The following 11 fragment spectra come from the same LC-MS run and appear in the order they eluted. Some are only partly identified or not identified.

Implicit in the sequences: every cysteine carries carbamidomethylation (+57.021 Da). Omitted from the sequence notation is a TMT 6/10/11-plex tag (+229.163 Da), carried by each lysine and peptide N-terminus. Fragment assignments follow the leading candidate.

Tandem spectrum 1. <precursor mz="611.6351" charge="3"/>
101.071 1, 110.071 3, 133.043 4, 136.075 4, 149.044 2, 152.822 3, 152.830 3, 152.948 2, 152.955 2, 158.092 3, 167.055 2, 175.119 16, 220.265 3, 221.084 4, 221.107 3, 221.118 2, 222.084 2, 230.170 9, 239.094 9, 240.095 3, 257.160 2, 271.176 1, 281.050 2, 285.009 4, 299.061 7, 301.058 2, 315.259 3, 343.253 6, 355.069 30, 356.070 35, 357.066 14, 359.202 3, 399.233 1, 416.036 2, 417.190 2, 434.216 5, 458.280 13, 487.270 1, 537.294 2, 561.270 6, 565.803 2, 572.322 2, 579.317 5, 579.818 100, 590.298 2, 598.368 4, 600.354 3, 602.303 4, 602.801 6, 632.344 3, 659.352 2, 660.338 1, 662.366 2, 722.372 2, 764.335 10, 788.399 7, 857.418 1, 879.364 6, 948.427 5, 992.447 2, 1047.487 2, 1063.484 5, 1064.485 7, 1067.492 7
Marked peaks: 175.119 y1, 359.202 y3, 487.270 b3, 600.354 b4, 158.092 y1-NH3, 101.071 imm(Q), 110.071 imm(H), 133.043 imm(C(cam)), 136.075 imm(Y), 230.170 whole tag
Likeliest peptide: AGELYAQCQSHPSR (0.90)
Another precursor seems to contribute: IDNSECVR [z=2] - 434.216 y3, 458.280 b2, 572.322 b3, 659.352 b4, 764.335 y6, 788.399 b5, 879.364 y7, 948.427 b6

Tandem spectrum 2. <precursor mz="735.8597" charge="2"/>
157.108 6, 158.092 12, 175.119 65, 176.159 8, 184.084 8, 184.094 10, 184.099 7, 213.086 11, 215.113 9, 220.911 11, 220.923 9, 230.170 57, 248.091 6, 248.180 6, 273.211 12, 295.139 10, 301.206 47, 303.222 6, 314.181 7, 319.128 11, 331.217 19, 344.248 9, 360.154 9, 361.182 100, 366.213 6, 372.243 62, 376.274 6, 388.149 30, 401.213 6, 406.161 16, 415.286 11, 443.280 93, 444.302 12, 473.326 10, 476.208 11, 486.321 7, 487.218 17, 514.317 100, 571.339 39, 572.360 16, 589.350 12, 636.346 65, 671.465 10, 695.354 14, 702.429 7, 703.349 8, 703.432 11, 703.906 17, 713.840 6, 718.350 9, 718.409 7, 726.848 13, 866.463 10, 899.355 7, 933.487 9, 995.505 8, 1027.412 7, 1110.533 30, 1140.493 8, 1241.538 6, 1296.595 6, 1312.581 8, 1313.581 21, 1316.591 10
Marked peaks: 175.119 y1, 361.182 y3, 476.208 y4, 899.355 y7, 1027.412 y8, 1140.493 y9, 331.217 b1, 444.302 b2, 572.360 b3, 866.463 b5, 995.505 b6, 1110.533 b7, 1296.595 b9, 157.108 y1-H2O, 158.092 y1-NH3, 303.222 a1, 726.848 precursor-H2O++, 230.170 whole tag
Likeliest peptide: TLQYMEDGER (0.99)

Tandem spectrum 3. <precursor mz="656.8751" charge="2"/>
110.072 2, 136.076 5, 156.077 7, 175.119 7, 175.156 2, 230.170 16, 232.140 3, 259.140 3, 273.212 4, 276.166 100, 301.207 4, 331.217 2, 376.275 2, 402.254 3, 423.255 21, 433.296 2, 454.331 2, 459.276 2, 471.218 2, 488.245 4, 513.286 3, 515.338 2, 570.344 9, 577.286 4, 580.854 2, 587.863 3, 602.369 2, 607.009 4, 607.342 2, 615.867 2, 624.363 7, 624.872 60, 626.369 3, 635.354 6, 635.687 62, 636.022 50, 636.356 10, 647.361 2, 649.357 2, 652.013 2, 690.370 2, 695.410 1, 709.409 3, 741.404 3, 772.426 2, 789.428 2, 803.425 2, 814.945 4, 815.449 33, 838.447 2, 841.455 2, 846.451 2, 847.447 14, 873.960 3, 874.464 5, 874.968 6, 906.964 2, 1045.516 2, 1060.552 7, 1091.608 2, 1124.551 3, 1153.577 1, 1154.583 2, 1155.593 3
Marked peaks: 376.275 y1, 433.296 y2, 331.217 b1, 402.254 b2, 515.338 b3, 602.369 b4, 624.872 precursor-CH4SO++, 230.170 whole tag
Likeliest peptide: TALSMM[Oxidation]GK (0.45) / TALSM[Oxidation]MGK (0.45)
The fragments leave the site open.
Another precursor seems to contribute: AM[Oxidation]ELYGVDKPDTR [z=3] - 175.119 y1, 276.166 y2, 488.245 y4, 577.286 b3, 690.370 b4, 1124.551 b8

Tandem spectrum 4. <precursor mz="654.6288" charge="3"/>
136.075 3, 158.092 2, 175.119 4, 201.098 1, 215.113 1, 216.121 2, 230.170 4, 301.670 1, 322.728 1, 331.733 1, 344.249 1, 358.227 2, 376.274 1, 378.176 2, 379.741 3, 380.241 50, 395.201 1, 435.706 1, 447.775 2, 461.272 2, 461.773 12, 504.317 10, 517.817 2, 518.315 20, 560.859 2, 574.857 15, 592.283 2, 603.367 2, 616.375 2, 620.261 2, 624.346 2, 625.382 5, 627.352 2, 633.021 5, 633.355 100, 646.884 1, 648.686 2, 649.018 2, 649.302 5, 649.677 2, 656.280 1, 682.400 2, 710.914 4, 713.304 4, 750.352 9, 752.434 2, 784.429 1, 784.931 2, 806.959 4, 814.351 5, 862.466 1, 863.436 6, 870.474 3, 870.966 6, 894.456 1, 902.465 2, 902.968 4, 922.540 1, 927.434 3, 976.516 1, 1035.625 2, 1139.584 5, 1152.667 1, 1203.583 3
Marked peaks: 175.119 y1, 620.261 y6, 158.092 y1-NH3, 136.075 imm(Y), 230.170 whole tag
Likeliest peptide: YMM[Oxidation]QAAAGCIGSEGDR (0.30) / YM[Oxidation]MQAAAGCIGSEGDR (0.25) / something else (0.45)
The fragments leave the site open.
Another precursor seems to contribute: KGDYIITGGGM[Oxidation]YGR [z=3] - 395.201 y3, 656.280 y6, 713.304 y7, 814.351 y8, 922.540 b4, 927.434 y9, 1035.625 b5, 1203.583 y11

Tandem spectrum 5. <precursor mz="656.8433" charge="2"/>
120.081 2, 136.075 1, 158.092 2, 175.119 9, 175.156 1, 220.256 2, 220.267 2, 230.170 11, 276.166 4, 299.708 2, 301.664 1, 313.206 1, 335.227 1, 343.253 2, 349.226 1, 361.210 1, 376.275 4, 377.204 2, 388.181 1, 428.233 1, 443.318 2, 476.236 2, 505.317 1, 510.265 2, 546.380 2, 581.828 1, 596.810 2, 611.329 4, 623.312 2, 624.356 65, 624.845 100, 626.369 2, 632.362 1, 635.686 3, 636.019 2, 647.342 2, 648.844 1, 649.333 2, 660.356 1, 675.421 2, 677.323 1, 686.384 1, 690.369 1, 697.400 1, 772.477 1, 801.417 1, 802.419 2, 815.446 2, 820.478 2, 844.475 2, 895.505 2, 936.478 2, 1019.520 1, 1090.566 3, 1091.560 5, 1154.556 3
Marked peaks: 175.119 y1, 623.312 y5, 936.478 y8, 377.204 b1, 690.369 b4, 158.092 y1-NH3, 388.181 y3-NH3, 626.369 b4-CH4SO, 844.475 b6-CH4SO, 624.845 precursor-CH4SO++, 120.081 imm(F), 230.170 whole tag
Likeliest peptide: M[Oxidation]AIEAFTER (0.90)

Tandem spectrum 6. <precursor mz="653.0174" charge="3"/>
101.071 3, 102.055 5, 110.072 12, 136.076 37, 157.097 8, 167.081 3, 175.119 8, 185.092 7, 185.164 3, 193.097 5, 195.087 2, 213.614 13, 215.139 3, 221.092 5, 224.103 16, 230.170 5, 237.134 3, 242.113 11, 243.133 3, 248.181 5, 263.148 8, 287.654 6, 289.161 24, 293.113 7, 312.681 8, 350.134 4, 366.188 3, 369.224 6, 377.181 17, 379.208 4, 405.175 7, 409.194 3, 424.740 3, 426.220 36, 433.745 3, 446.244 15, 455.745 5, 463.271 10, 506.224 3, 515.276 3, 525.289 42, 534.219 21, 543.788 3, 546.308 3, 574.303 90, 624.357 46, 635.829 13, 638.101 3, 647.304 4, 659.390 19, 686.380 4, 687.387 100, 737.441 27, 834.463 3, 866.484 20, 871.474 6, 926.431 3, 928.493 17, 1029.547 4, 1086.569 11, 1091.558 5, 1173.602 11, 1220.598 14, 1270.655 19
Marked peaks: 175.119 y1, 289.161 y3, 426.220 y4, 213.614 y4++, 525.289 y5, 263.148 y5++, 624.357 y6, 312.681 y6++, 737.441 y7, 369.224 y7++, 866.484 y8, 433.745 y8++, 1029.547 y9, 515.276 y9++, 1086.569 y10, 543.788 y10++, 1173.602 y11, 1270.655 y12, 635.829 y12++, 446.244 b2, 574.303 b3, 687.387 b4, 871.474 b6, 928.493 b7, 1091.558 b8, 1220.598 b9, 409.194 y4-NH3, 424.740 y8-H2O++, 546.308 a3, 659.390 a4, 157.097 internal PS-CO, 167.081 internal PS-H2O, 185.092 internal PS, 193.097 internal GY-CO, 195.087 internal HG, 215.139 internal EI-CO, 221.092 internal GY, 224.103 internal PSG-H2O, 237.134 internal VH, 242.113 internal PSG, 243.133 internal EI, 293.113 internal YE, 350.134 internal GYE, 405.175 internal PSGY, 534.219 internal PSGYE, 647.304 internal PSGYEI, 101.071 imm(Q), 102.055 imm(E), 110.072 imm(H), 136.076 imm(Y), 230.170 whole tag
Likeliest peptide: SEQIPSGYEIVVHGGR (0.99)

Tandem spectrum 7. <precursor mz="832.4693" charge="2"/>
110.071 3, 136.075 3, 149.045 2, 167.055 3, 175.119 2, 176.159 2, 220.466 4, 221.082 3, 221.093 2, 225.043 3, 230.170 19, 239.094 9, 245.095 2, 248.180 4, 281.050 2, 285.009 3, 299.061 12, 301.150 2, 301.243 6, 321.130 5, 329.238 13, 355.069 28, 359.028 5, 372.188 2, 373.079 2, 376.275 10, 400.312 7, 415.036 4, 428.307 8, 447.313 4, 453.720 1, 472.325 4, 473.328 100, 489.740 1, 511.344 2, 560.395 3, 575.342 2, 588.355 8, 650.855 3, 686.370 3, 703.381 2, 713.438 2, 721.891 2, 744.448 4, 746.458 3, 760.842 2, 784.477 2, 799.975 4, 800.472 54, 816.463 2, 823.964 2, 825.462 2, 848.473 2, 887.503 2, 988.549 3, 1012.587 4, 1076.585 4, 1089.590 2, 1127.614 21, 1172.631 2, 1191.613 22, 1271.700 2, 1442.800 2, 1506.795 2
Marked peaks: 376.275 y1, 473.328 y2, 588.355 y3, 703.381 y4, 816.463 y5, 887.503 y6, 988.549 y7, 1089.590 y8, 329.238 b1, 428.307 b2, 575.342 b3, 848.473 b6, 1076.585 b8, 1191.613 b9, 1172.631 y9-CH4SO, 1271.700 y10-CH4SO, 511.344 b3-CH4SO, 713.438 b5-CH4SO, 784.477 b6-CH4SO, 1012.587 b8-CH4SO, 1127.614 b9-CH4SO, 301.243 a1, 400.312 a2, 800.472 precursor-CH4SO++, 823.964 precursor-NH3++, 230.170 whole tag
Likeliest peptide: VVM[Oxidation]TTALDDPK (0.99)

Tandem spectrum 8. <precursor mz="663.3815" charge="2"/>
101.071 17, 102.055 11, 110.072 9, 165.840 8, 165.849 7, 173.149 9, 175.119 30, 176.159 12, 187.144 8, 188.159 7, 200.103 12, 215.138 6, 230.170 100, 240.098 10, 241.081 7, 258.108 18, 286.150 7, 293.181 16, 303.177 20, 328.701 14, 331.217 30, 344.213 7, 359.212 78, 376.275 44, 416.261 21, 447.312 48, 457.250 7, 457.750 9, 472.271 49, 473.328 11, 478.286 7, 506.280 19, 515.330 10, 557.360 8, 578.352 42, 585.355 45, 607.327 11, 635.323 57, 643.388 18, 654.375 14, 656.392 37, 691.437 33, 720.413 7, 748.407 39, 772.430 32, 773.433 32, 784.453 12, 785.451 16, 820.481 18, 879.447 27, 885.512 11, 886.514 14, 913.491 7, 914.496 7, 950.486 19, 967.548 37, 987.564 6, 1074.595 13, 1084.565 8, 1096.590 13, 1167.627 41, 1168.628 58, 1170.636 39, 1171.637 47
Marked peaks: 376.275 y1, 447.312 y2, 578.352 y3, 691.437 y4, 820.481 y5, 967.548 y6, 359.212 b1, 506.280 b2, 635.323 b3, 748.407 b4, 879.447 b5, 950.486 b6, 331.217 a1, 478.286 a2, 607.327 a3, 720.413 a4, 654.375 precursor-H2O++, 102.055 imm(E), 230.170 whole tag
Likeliest peptide: EFELMAK (0.99)
Another precursor seems to contribute: NQLAQESTIEQVLQR [z=3] - 175.119 y1, 303.177 y2, 416.261 y3, 472.271 b2, 515.330 y4, 585.355 b3, 643.388 y5, 656.392 b4, 772.430 y6, 784.453 b5, 885.512 y7, 913.491 b6

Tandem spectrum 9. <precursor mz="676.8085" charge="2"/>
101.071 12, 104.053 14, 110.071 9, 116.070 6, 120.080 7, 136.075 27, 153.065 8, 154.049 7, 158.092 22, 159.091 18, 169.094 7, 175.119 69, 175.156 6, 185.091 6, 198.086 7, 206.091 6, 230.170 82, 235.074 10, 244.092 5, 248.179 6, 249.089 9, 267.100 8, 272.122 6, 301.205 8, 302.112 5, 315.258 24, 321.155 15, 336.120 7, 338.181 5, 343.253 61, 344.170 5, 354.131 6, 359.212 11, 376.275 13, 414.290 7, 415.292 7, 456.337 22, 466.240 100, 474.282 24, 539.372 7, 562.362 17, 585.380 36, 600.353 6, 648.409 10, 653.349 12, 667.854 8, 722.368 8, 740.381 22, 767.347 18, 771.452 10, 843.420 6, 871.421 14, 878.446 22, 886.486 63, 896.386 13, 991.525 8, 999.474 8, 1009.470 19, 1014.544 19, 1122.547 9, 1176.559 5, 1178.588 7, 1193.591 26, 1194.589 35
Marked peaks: 267.100 y2, 354.131 y3, 653.349 b3, 740.381 b4, 871.421 b5, 999.474 b6, 249.089 y2-H2O, 336.120 y3-H2O, 722.368 b4-H2O, 843.420 a5, 101.071 imm(Q), 104.053 imm(M), 120.080 imm(F), 230.170 whole tag
Likeliest peptide: FFESMQSM[Oxidation]T (0.90)

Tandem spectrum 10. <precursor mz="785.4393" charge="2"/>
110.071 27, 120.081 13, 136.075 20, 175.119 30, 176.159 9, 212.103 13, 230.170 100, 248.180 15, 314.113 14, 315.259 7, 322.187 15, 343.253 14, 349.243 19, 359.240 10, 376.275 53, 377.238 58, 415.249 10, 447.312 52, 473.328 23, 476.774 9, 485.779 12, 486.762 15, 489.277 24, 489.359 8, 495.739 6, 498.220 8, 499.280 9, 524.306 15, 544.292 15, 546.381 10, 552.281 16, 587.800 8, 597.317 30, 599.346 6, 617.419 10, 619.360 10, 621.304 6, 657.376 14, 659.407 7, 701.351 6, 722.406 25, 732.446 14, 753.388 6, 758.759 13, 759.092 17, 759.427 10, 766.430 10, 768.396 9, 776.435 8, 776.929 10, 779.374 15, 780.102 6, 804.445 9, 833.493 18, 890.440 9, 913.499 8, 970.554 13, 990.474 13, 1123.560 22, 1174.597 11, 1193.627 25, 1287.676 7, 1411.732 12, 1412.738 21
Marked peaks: 175.119 y1, 489.277 y4, 701.351 y6, 1193.627 y11, 597.317 y11++, 377.238 b1, 349.243 a1, 120.081 imm(F), 230.170 whole tag
Likeliest peptide: FPPNLAPDISNR (0.90)

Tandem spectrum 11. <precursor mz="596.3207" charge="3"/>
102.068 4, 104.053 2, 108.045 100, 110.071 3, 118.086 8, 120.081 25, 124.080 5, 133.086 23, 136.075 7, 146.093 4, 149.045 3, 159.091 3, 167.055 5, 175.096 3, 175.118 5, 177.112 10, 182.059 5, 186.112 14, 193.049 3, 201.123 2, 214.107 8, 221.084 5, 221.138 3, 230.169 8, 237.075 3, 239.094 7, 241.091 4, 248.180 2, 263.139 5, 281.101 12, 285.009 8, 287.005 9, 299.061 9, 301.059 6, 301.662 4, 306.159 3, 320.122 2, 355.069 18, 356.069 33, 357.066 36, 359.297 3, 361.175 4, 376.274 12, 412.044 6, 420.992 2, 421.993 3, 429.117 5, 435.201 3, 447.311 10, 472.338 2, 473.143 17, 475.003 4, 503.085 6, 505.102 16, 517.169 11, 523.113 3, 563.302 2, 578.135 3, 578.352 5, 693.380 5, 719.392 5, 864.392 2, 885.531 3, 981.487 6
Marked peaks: 376.274 y1, 447.311 y2, 578.352 y3, 693.380 y4, 563.302 b3, 719.392 b5, 981.487 b7, 104.053 imm(M), 120.081 imm(F), 230.169 whole tag
Likeliest peptide: GEFVGFDIDMAK (0.90)

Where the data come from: Biological source: Oceanidesulfovibrio marinus. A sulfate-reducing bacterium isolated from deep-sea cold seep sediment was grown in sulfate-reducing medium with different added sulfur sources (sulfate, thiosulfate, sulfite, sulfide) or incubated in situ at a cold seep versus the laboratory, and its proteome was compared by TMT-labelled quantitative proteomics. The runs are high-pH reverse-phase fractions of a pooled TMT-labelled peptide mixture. Conditions of this sample: run type: fraction series; strain: CS1; material: cells. The proteins had been digested by trypsin. Acquired on Q Exactive Plus with HCD.